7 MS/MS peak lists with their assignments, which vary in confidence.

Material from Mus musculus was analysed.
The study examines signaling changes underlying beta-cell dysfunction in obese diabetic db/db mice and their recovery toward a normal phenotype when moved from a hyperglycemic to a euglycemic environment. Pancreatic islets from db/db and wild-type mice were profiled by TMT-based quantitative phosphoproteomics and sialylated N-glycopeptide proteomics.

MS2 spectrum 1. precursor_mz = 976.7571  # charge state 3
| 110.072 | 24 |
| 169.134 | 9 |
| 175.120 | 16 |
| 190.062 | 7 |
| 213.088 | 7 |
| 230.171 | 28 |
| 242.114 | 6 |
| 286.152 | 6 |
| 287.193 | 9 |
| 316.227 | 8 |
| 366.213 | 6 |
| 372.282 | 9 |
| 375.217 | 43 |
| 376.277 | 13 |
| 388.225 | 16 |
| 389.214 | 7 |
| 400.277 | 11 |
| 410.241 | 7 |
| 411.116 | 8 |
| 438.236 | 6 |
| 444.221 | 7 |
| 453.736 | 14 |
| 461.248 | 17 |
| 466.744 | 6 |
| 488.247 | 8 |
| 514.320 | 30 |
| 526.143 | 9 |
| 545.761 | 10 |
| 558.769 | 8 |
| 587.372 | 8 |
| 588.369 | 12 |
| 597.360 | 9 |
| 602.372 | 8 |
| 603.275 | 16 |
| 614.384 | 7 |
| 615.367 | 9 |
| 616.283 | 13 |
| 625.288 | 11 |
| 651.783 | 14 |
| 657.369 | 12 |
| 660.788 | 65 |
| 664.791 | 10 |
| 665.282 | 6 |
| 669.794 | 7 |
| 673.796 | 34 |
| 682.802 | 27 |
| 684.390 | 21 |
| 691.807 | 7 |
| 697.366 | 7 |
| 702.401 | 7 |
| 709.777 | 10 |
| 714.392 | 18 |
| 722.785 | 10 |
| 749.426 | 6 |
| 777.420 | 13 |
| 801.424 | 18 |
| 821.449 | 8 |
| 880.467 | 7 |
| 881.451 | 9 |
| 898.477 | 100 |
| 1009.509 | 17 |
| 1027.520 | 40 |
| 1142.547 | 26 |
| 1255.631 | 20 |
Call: [TMT6plex]-GLNTS[Phospho]HES[Phospho]DDDILDEPSGPVGTQR
ID confidence: high
Next best: [TMT6plex]-GLNT[Phospho]SHES[Phospho]DDDILDEPSGPVGTQR (very low)
Matched peaks for the leading candidate:
| 110.072 | 24 | immonium H
| 169.134 | 9 | ?
| 175.120 | 16 | y1
| 190.062 | 7 | ?
| 213.088 | 7 | ?
| 230.171 | 28 | cleaved tag
| 242.114 | 6 | internal PSG
| 286.152 | 6 | y2-NH3
| 287.193 | 9 | b1
| 316.227 | 8 | ?
| 366.213 | 6 | ?
| 372.282 | 9 | a2
| 375.217 | 43 | ?
| 376.277 | 13 | ?
| 388.225 | 16 | ?
| 389.214 | 7 | ?
| 400.277 | 11 | b2
| 410.241 | 7 | ?
| 411.116 | 8 | ?
| 438.236 | 6 | internal PSGPV
| 444.221 | 7 | y4-NH3
| 453.736 | 14 | ?
| 461.248 | 17 | y4
| 466.744 | 6 | ?
| 488.247 | 8 | ?
| 514.320 | 30 | b3
| 526.143 | 9 | ?
| 545.761 | 10 | ?
| 558.769 | 8 | ?
| 587.372 | 8 | a4
| 588.369 | 12 | ?
| 597.360 | 9 | b4-H2O
| 602.372 | 8 | ?
| 603.275 | 16 | ?
| 614.384 | 7 | ?
| 615.367 | 9 | b4
| 616.283 | 13 | ?
| 625.288 | 11 | ?
| 651.783 | 14 | ?
| 657.369 | 12 | y6
| 660.788 | 65 | ?
| 664.791 | 10 | ?
| 665.282 | 6 | ?
| 669.794 | 7 | ?
| 673.796 | 34 | ?
| 682.802 | 27 | ?
| 684.390 | 21 | b5-H3PO4
| 691.807 | 7 | ?
| 697.366 | 7 | y7-NH3
| 702.401 | 7 | ?
| 709.777 | 10 | ?
| 714.392 | 18 | y7
| 722.785 | 10 | ?
| 749.426 | 6 | ?
| 777.420 | 13 | ?
| 801.424 | 18 | y8
| 821.449 | 8 | b6-H3PO4
| 880.467 | 7 | y9-H2O
| 881.451 | 9 | y9-NH3
| 898.477 | 100 | y9
| 1009.509 | 17 | y10-H2O
| 1027.520 | 40 | y10
| 1142.547 | 26 | y11
| 1255.631 | 20 | y12

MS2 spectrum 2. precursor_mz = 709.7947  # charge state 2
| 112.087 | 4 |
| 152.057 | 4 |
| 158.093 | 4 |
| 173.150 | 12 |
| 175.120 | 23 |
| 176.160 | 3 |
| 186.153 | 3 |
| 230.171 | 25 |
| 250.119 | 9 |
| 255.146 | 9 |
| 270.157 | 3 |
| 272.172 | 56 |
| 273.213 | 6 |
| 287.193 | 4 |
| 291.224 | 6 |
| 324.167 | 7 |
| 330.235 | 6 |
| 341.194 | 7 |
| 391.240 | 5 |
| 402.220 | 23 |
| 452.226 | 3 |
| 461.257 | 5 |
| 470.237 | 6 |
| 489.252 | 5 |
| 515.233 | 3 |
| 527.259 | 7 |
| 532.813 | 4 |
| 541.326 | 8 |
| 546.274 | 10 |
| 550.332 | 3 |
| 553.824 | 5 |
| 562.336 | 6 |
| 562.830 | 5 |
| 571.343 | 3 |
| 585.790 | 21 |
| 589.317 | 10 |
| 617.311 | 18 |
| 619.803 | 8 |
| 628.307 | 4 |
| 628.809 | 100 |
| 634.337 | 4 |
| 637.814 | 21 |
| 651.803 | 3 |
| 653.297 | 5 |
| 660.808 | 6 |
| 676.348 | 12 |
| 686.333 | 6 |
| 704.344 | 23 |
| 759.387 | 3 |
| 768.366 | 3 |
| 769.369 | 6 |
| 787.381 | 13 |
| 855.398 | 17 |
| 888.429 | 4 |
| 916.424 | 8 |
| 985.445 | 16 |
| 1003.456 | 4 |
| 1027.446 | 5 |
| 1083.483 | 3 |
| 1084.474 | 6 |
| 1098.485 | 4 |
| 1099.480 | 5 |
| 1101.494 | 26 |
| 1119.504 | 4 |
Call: [TMT6plex]-GDSGASM[Oxidation]ES[Phospho]PR
ID confidence: very high
Next best: none in contention
Matched peaks:
| 112.087 | 4 | immonium R-NH3
| 152.057 | 4 | ?
| 158.093 | 4 | y1-NH3
| 173.150 | 12 | ?
| 175.120 | 23 | y1
| 176.160 | 3 | ?
| 186.153 | 3 | ?
| 230.171 | 25 | cleaved tag
| 250.119 | 9 | ?
| 255.146 | 9 | y2-NH3
| 270.157 | 3 | ?
| 272.172 | 56 | y2
| 273.213 | 6 | ?
| 287.193 | 4 | b1
| 291.224 | 6 | ?
| 324.167 | 7 | ?
| 330.235 | 6 | ?
| 341.194 | 7 | y3-H3PO4
| 391.240 | 5 | ?
| 402.220 | 23 | b2
| 452.226 | 3 | ?
| 461.257 | 5 | a3
| 470.237 | 6 | y4-H3PO4
| 489.252 | 5 | b3
| 515.233 | 3 | ?
| 527.259 | 7 | ?
| 532.813 | 4 | ?
| 541.326 | 8 | ?
| 546.274 | 10 | b4
| 550.332 | 3 | ?
| 553.824 | 5 | ?
| 562.336 | 6 | ?
| 562.830 | 5 | ?
| 571.343 | 3 | ?
| 585.790 | 21 | ?
| 589.317 | 10 | a5
| 617.311 | 18 | b5
| 619.803 | 8 | ?
| 628.307 | 4 | ?
| 628.809 | 100 | ?
| 634.337 | 4 | ?
| 637.814 | 21 | ?
| 651.803 | 3 | ?
| 653.297 | 5 | ?
| 660.808 | 6 | precursor-H3PO4++
| 676.348 | 12 | a6
| 686.333 | 6 | b6-H2O
| 704.344 | 23 | b6
| 759.387 | 3 | ?
| 768.366 | 3 | ?
| 769.369 | 6 | ?
| 787.381 | 13 | b7-CH4SO
| 855.398 | 17 | ?
| 888.429 | 4 | ?
| 916.424 | 8 | b8-CH4SO
| 985.445 | 16 | ?
| 1003.456 | 4 | ?
| 1027.446 | 5 | ?
| 1083.483 | 3 | ?
| 1084.474 | 6 | ?
| 1098.485 | 4 | ?
| 1099.480 | 5 | ?
| 1101.494 | 26 | ?
| 1119.504 | 4 | ?

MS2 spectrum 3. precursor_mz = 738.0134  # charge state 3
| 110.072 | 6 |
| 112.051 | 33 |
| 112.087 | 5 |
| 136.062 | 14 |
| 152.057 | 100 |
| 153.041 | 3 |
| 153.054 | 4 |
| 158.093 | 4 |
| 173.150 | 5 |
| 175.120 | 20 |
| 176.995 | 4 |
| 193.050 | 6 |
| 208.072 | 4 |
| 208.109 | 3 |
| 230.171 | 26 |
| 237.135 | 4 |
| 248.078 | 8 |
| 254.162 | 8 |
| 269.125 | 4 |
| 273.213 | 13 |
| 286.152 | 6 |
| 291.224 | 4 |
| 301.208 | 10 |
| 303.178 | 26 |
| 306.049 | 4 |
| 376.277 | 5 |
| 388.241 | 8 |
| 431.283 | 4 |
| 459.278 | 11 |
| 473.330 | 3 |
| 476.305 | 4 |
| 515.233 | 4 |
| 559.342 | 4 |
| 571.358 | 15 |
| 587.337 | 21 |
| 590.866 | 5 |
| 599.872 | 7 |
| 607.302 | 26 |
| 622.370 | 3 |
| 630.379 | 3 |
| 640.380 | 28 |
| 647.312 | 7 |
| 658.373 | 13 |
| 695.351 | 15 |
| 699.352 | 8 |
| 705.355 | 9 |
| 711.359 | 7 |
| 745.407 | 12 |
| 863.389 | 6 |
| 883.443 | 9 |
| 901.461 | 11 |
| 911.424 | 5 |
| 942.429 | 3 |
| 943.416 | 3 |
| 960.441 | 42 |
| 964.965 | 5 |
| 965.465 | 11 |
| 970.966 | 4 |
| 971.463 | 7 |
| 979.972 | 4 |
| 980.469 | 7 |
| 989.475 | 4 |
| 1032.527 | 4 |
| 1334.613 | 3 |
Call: [TMT6plex]-ASAQASSS[Phospho]PRPSEQSEQR
ID confidence: moderate
Next best: [TMT6plex]-ASAQASS[Phospho]SPRPSEQSEQR (very low)
Matched peaks for the leading candidate:
| 110.072 | 6 | ?
| 112.051 | 33 | ?
| 112.087 | 5 | immonium R-NH3
| 136.062 | 14 | ?
| 152.057 | 100 | ?
| 153.041 | 3 | ?
| 153.054 | 4 | ?
| 158.093 | 4 | y1-NH3
| 173.150 | 5 | ?
| 175.120 | 20 | y1
| 176.995 | 4 | ?
| 193.050 | 6 | ?
| 208.072 | 4 | ?
| 208.109 | 3 | ?
| 230.171 | 26 | cleaved tag
| 237.135 | 4 | ?
| 248.078 | 8 | ?
| 254.162 | 8 | internal PR
| 269.125 | 4 | ?
| 273.213 | 13 | a1
| 286.152 | 6 | y2-NH3
| 291.224 | 4 | ?
| 301.208 | 10 | b1
| 303.178 | 26 | y2
| 306.049 | 4 | ?
| 376.277 | 5 | ?
| 388.241 | 8 | b2
| 431.283 | 4 | a3
| 459.278 | 11 | b3
| 473.330 | 3 | ?
| 476.305 | 4 | ?
| 515.233 | 4 | ?
| 559.342 | 4 | a4
| 571.358 | 15 | ?
| 587.337 | 21 | b4
| 590.866 | 5 | ?
| 599.872 | 7 | ?
| 607.302 | 26 | y10++
| 622.370 | 3 | ?
| 630.379 | 3 | a5
| 640.380 | 28 | ?
| 647.312 | 7 | y5
| 658.373 | 13 | b5
| 695.351 | 15 | internal PRPSEQ
| 699.352 | 8 | ?
| 705.355 | 9 | precursor-H3PO4+++
| 711.359 | 7 | ?
| 745.407 | 12 | b6
| 863.389 | 6 | y7
| 883.443 | 9 | ?
| 901.461 | 11 | b8-H3PO4
| 911.424 | 5 | ?
| 942.429 | 3 | y8-H2O
| 943.416 | 3 | y8-NH3
| 960.441 | 42 | y8
| 964.965 | 5 | ?
| 965.465 | 11 | ?
| 970.966 | 4 | ?
| 971.463 | 7 | ?
| 979.972 | 4 | ?
| 980.469 | 7 | ?
| 989.475 | 4 | ?
| 1032.527 | 4 | ?
| 1334.613 | 3 | ?

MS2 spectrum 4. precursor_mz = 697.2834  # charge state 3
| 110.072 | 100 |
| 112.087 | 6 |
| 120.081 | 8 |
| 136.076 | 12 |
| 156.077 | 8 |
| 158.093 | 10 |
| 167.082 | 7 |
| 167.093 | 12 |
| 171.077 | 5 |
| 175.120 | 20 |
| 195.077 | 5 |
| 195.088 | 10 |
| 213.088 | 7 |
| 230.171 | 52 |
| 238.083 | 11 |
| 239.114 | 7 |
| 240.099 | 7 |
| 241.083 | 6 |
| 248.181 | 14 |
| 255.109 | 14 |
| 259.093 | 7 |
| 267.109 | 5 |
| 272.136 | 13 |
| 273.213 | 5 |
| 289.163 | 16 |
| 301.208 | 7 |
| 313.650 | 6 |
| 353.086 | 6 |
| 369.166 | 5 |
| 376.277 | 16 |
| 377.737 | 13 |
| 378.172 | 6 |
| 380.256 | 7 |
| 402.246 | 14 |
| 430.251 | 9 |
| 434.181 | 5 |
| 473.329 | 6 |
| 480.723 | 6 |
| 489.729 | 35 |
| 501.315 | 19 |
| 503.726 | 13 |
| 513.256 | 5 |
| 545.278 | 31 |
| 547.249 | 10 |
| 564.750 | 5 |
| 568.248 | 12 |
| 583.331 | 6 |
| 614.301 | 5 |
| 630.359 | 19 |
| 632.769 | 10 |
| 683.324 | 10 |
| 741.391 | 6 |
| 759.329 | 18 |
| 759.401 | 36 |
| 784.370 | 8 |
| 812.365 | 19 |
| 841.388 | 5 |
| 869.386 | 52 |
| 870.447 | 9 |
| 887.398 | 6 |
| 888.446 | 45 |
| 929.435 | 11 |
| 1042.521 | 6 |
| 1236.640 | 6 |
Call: [TMT6plex]-AEDS[Phospho]S[Phospho]EGHEEEVLGGR
ID confidence: very high
Next best: none in contention
Matched peaks:
| 110.072 | 100 | immonium H
| 112.087 | 6 | immonium R-NH3
| 120.081 | 8 | ?
| 136.076 | 12 | ?
| 156.077 | 8 | ?
| 158.093 | 10 | y1-NH3
| 167.082 | 7 | ?
| 167.093 | 12 | internal GH-CO
| 171.077 | 5 | ?
| 175.120 | 20 | y1
| 195.077 | 5 | ?
| 195.088 | 10 | internal GH
| 213.088 | 7 | ?
| 230.171 | 52 | cleaved tag
| 238.083 | 11 | ?
| 239.114 | 7 | internal HE-CO
| 240.099 | 7 | ?
| 241.083 | 6 | internal EE-H2O
| 248.181 | 14 | ?
| 255.109 | 14 | ?
| 259.093 | 7 | internal EE
| 267.109 | 5 | internal HE
| 272.136 | 13 | y3-NH3
| 273.213 | 5 | a1
| 289.163 | 16 | y3
| 301.208 | 7 | b1
| 313.650 | 6 | ?
| 353.086 | 6 | ?
| 369.166 | 5 | ?
| 376.277 | 16 | ?
| 377.737 | 13 | ?
| 378.172 | 6 | ?
| 380.256 | 7 | ?
| 402.246 | 14 | y4
| 430.251 | 9 | b2
| 434.181 | 5 | ?
| 473.329 | 6 | ?
| 480.723 | 6 | ?
| 489.729 | 35 | ?
| 501.315 | 19 | y5
| 503.726 | 13 | ?
| 513.256 | 5 | y9++
| 545.278 | 31 | b3
| 547.249 | 10 | ?
| 564.750 | 5 | ?
| 568.248 | 12 | ?
| 583.331 | 6 | ?
| 614.301 | 5 | b4-H3PO4
| 630.359 | 19 | y6
| 632.769 | 10 | ?
| 683.324 | 10 | ?
| 741.391 | 6 | y7-H2O
| 759.329 | 18 | ?
| 759.401 | 36 | y7
| 784.370 | 8 | ?
| 812.365 | 19 | ?
| 841.388 | 5 | ?
| 869.386 | 52 | ?
| 870.447 | 9 | ?
| 887.398 | 6 | ?
| 888.446 | 45 | y8
| 929.435 | 11 | ?
| 1042.521 | 6 | ?
| 1236.640 | 6 | ?

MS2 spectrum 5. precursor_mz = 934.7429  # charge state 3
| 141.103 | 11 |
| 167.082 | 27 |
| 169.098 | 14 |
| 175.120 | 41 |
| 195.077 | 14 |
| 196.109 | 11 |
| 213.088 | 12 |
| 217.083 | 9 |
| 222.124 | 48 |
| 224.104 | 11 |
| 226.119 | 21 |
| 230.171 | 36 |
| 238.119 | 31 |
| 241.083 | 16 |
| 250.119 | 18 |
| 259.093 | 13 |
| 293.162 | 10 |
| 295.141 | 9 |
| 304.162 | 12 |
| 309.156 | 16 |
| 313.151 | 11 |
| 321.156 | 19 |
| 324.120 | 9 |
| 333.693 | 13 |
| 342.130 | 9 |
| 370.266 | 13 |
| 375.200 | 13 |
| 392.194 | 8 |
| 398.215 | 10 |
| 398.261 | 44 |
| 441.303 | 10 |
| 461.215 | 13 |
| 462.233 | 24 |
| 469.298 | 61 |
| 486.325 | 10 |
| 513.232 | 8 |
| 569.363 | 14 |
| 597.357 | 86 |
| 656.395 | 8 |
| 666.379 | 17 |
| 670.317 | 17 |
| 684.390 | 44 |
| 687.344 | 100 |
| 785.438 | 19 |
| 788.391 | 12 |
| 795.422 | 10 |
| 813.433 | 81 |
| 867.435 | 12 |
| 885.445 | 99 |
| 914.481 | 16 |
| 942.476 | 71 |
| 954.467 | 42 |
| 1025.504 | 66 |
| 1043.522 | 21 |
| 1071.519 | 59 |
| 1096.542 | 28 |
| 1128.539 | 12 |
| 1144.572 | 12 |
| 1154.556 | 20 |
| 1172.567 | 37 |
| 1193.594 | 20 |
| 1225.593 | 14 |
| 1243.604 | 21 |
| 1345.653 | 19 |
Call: [TMT6plex]-PAAQSEEETATS[Phospho]PAAS[Phospho]PTPQSAER
ID confidence: high
Next best: [TMT6plex]-PAAQSEEETAT[Phospho]SPAAS[Phospho]PTPQSAER (very low)
Matched peaks for the leading candidate:
| 141.103 | 11 | internal PA-CO
| 167.082 | 27 | ?
| 169.098 | 14 | internal PA
| 175.120 | 41 | y1
| 195.077 | 14 | ?
| 196.109 | 11 | ?
| 213.088 | 12 | ?
| 217.083 | 9 | internal SE
| 222.124 | 48 | ?
| 224.104 | 11 | ?
| 226.119 | 21 | internal PQ
| 230.171 | 36 | cleaved tag
| 238.119 | 31 | ?
| 241.083 | 16 | internal EE-H2O
| 250.119 | 18 | ?
| 259.093 | 13 | internal EE
| 293.162 | 10 | ?
| 295.141 | 9 | internal PQS-H2O
| 304.162 | 12 | y2
| 309.156 | 16 | ?
| 313.151 | 11 | internal PQS
| 321.156 | 19 | ?
| 324.120 | 9 | ?
| 333.693 | 13 | ?
| 342.130 | 9 | ?
| 370.266 | 13 | a2
| 375.200 | 13 | y3
| 392.194 | 8 | ?
| 398.215 | 10 | ?
| 398.261 | 44 | b2
| 441.303 | 10 | a3
| 461.215 | 13 | ?
| 462.233 | 24 | y4
| 469.298 | 61 | b3
| 486.325 | 10 | ?
| 513.232 | 8 | internal PQSAE
| 569.363 | 14 | a4
| 597.357 | 86 | b4
| 656.395 | 8 | a5
| 666.379 | 17 | b5-H2O
| 670.317 | 17 | y6-NH3
| 684.390 | 44 | b5
| 687.344 | 100 | y6
| 785.438 | 19 | a6
| 788.391 | 12 | y7
| 795.422 | 10 | b6-H2O
| 813.433 | 81 | b6
| 867.435 | 12 | y8-H2O
| 885.445 | 99 | y8
| 914.481 | 16 | a7
| 942.476 | 71 | b7
| 954.467 | 42 | y9-H3PO4
| 1025.504 | 66 | y10-H3PO4
| 1043.522 | 21 | a8
| 1071.519 | 59 | b8
| 1096.542 | 28 | y11-H3PO4
| 1128.539 | 12 | ?
| 1144.572 | 12 | a9
| 1154.556 | 20 | b9-H2O
| 1172.567 | 37 | b9
| 1193.594 | 20 | y12-H3PO4
| 1225.593 | 14 | b10-H2O
| 1243.604 | 21 | b10
| 1345.653 | 19 | ?

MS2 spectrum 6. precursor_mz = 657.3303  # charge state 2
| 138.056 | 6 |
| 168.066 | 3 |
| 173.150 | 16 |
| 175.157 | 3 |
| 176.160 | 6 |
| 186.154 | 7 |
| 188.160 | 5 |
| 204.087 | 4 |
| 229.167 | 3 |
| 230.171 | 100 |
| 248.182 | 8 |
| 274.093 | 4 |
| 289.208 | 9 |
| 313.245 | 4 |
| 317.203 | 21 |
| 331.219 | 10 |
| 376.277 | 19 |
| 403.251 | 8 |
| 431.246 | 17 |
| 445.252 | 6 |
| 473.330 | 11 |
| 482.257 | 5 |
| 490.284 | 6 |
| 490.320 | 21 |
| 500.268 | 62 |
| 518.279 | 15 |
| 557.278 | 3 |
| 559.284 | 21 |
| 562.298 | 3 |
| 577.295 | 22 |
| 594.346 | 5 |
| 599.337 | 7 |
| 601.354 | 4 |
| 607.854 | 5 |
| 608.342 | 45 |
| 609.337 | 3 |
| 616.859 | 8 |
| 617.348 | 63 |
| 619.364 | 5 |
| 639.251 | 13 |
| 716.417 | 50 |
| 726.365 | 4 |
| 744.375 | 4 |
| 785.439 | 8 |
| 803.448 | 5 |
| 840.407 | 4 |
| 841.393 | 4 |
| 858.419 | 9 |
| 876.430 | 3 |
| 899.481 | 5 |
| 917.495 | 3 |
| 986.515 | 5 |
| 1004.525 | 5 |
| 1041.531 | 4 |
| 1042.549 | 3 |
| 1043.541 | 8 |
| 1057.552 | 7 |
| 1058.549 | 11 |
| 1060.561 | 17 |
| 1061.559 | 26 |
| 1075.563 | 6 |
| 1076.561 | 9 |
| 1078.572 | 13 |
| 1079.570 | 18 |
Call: [TMT6plex]-SNS[Phospho]PENK[TMT6plex]
ID confidence: very high
Next best: none in contention
Matched peaks:
| 138.056 | 6 | ?
| 168.066 | 3 | ?
| 173.150 | 16 | ?
| 175.157 | 3 | ?
| 176.160 | 6 | ?
| 186.154 | 7 | ?
| 188.160 | 5 | ?
| 204.087 | 4 | ?
| 229.167 | 3 | ?
| 230.171 | 100 | cleaved tag
| 248.182 | 8 | ?
| 274.093 | 4 | ?
| 289.208 | 9 | a1
| 313.245 | 4 | ?
| 317.203 | 21 | b1
| 331.219 | 10 | ?
| 376.277 | 19 | y1
| 403.251 | 8 | a2
| 431.246 | 17 | b2
| 445.252 | 6 | ?
| 473.330 | 11 | ?
| 482.257 | 5 | ?
| 490.284 | 6 | ?
| 490.320 | 21 | y2
| 500.268 | 62 | b3-H3PO4
| 518.279 | 15 | ?
| 557.278 | 3 | ?
| 559.284 | 21 | ?
| 562.298 | 3 | ?
| 577.295 | 22 | ?
| 594.346 | 5 | ?
| 599.337 | 7 | ?
| 601.354 | 4 | y3-H2O
| 607.854 | 5 | ?
| 608.342 | 45 | precursor-H3PO4++
| 609.337 | 3 | ?
| 616.859 | 8 | ?
| 617.348 | 63 | ?
| 619.364 | 5 | y3
| 639.251 | 13 | ?
| 716.417 | 50 | y4
| 726.365 | 4 | b5-H3PO4
| 744.375 | 4 | ?
| 785.439 | 8 | y5-H3PO4
| 803.448 | 5 | ?
| 840.407 | 4 | b6-H3PO4
| 841.393 | 4 | ?
| 858.419 | 9 | ?
| 876.430 | 3 | ?
| 899.481 | 5 | y6-H3PO4
| 917.495 | 3 | ?
| 986.515 | 5 | ?
| 1004.525 | 5 | ?
| 1041.531 | 4 | ?
| 1042.549 | 3 | ?
| 1043.541 | 8 | ?
| 1057.552 | 7 | ?
| 1058.549 | 11 | ?
| 1060.561 | 17 | ?
| 1061.559 | 26 | ?
| 1075.563 | 6 | ?
| 1076.561 | 9 | ?
| 1078.572 | 13 | ?
| 1079.570 | 18 | ?

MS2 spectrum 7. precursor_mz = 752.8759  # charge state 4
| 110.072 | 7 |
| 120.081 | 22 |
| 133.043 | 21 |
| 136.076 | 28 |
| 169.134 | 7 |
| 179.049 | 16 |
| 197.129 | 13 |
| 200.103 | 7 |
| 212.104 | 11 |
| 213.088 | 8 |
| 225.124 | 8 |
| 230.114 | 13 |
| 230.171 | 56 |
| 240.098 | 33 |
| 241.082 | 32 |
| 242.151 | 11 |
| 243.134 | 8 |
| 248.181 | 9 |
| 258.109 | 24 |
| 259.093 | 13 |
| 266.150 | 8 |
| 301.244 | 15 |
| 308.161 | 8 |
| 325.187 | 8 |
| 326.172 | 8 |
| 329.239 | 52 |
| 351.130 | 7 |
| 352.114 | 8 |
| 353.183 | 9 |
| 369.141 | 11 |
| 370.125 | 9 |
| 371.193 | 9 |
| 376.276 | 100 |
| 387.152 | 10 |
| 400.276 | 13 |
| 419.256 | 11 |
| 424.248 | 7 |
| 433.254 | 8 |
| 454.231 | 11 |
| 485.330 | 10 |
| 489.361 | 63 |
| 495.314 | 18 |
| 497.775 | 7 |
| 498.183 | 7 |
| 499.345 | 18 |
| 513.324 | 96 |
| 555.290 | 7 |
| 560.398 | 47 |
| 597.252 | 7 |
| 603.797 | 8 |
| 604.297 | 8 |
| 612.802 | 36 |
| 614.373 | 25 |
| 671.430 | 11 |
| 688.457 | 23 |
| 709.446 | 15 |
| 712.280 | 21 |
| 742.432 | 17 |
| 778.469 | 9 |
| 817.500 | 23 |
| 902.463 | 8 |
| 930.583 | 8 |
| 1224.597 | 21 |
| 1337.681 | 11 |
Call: [TMT6plex]-VPSPVS[Phospho]SEDDLQEEEQLEQAIK[TMT6plex]
ID confidence: low
Next best: [TMT6plex]-VPSPVSS[Phospho]EDDLQEEEQLEQAIK[TMT6plex] (very low)
Matched peaks for the leading candidate:
| 110.072 | 7 | ?
| 120.081 | 22 | ?
| 133.043 | 21 | ?
| 136.076 | 28 | ?
| 169.134 | 7 | internal PV-CO
| 179.049 | 16 | ?
| 197.129 | 13 | internal PV
| 200.103 | 7 | internal QA
| 212.104 | 11 | ?
| 213.088 | 8 | ?
| 225.124 | 8 | internal LE-H2O
| 230.114 | 13 | internal QE-CO
| 230.171 | 56 | cleaved tag
| 240.098 | 33 | internal QE-H2O
| 241.082 | 32 | internal EE-H2O
| 242.151 | 11 | internal LQ
| 243.134 | 8 | internal LE
| 248.181 | 9 | ?
| 258.109 | 24 | internal QE
| 259.093 | 13 | internal EE
| 266.150 | 8 | ?
| 301.244 | 15 | a1
| 308.161 | 8 | ?
| 325.187 | 8 | ?
| 326.172 | 8 | ?
| 329.239 | 52 | b1
| 351.130 | 7 | ?
| 352.114 | 8 | ?
| 353.183 | 9 | internal LQE-H2O
| 369.141 | 11 | internal QEE-H2O
| 370.125 | 9 | ?
| 371.193 | 9 | internal LQE
| 376.276 | 100 | y1
| 387.152 | 10 | internal QEE
| 400.276 | 13 | ?
| 419.256 | 11 | ?
| 424.248 | 7 | ?
| 433.254 | 8 | ?
| 454.231 | 11 | ?
| 485.330 | 10 | a3
| 489.361 | 63 | y2
| 495.314 | 18 | b3-H2O
| 497.775 | 7 | ?
| 498.183 | 7 | ?
| 499.345 | 18 | ?
| 513.324 | 96 | b3
| 555.290 | 7 | ?
| 560.398 | 47 | y3
| 597.252 | 7 | ?
| 603.797 | 8 | ?
| 604.297 | 8 | ?
| 612.802 | 36 | ?
| 614.373 | 25 | ?
| 671.430 | 11 | y4-NH3
| 688.457 | 23 | y4
| 709.446 | 15 | b5
| 712.280 | 21 | ?
| 742.432 | 17 | ?
| 778.469 | 9 | b6-H3PO4
| 817.500 | 23 | y5
| 902.463 | 8 | ?
| 930.583 | 8 | y6
| 1224.597 | 21 | b10-H3PO4
| 1337.681 | 11 | b11-H3PO4